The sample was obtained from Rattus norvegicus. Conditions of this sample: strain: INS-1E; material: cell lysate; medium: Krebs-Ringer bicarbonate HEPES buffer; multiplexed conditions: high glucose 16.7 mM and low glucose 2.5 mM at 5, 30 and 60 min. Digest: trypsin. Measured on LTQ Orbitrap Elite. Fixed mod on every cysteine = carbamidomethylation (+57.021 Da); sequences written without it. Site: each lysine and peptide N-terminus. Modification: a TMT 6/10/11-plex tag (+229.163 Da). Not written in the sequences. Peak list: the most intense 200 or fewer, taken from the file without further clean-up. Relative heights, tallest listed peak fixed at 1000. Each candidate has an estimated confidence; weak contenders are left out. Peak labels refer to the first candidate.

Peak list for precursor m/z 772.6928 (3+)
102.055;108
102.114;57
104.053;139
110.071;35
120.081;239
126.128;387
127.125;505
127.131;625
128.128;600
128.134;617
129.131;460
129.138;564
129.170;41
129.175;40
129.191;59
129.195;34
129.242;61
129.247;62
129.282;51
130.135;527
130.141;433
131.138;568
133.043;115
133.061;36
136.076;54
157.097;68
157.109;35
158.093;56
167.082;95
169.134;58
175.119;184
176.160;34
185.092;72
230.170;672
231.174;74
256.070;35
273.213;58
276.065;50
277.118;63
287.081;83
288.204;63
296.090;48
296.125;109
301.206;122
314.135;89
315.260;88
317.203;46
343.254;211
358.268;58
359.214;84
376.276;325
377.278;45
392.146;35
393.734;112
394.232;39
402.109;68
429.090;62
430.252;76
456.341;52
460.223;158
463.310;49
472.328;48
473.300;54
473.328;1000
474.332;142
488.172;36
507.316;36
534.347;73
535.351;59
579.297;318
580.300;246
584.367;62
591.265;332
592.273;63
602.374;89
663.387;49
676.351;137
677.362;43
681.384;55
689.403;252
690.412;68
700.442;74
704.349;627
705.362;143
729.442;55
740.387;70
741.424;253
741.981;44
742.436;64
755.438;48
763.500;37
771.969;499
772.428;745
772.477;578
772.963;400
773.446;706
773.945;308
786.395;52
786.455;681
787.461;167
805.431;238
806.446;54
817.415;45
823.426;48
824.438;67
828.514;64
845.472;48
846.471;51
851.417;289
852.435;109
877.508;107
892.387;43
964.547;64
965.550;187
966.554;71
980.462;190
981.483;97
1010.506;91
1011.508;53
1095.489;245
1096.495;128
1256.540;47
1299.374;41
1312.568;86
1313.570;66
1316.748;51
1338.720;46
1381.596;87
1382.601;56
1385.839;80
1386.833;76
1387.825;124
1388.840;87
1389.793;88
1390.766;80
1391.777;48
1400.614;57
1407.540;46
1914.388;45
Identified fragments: 102.055 = imm. E | 104.053 = imm. M | 120.081 = imm. F | 126.128 = reporter ion | 127.125 = reporter ion | 127.131 = reporter ion | 128.128 = reporter ion | 128.134 = reporter ion | 129.131 = reporter ion | 129.138 = reporter ion | 130.135 = reporter ion | 130.141 = reporter ion | 131.138 = reporter ion | 133.043 = imm. C(cam) | 157.097 = int(PS-CO) | 167.082 = int(PS-H2O) | 185.092 = int(PS) | 230.170 = cleaved tag | 231.174 = cleaved tag iso1 | 276.065 = int(DC) | 277.118 = int(FE) | 296.125 = int(PSE-H2O) | 314.135 = int(PSE) | 317.203 = a1 | 358.268 = y1-H2O | 376.276 = y1 | 377.278 = y1 iso1 | 392.146 = int(FED) | 393.734 = y5²⁺ | 394.232 = y5²⁺ iso1 | 460.223 = b2 | 473.328 = y2 | 474.332 = y2 iso1 | 591.265 = b3 | 592.273 = b3 iso1 | 602.374 = y3 | 676.351 = a4 | 689.403 = y4 | 690.412 = y4 iso1 | 704.349 = b4 | 786.455 = y5 | 787.461 = y5 iso1 | 823.426 = a5 | 851.417 = b5 | 980.462 = b6 | 1095.489 = b7 | 1096.495 = b7 iso1
Candidates:
1. DDMIFEDCGSMPSEPK (prob. 0.99)
Theoretical neutral mass: 2315.0526 Da
Explained intensity: 56%
Protein: Sodium/potassium-transporting ATPase subunit beta-1 (Atp1b1, P07340)
Position in protein: 119-134
Species: Rattus norvegicus
Neutral mass: 2315.057 Da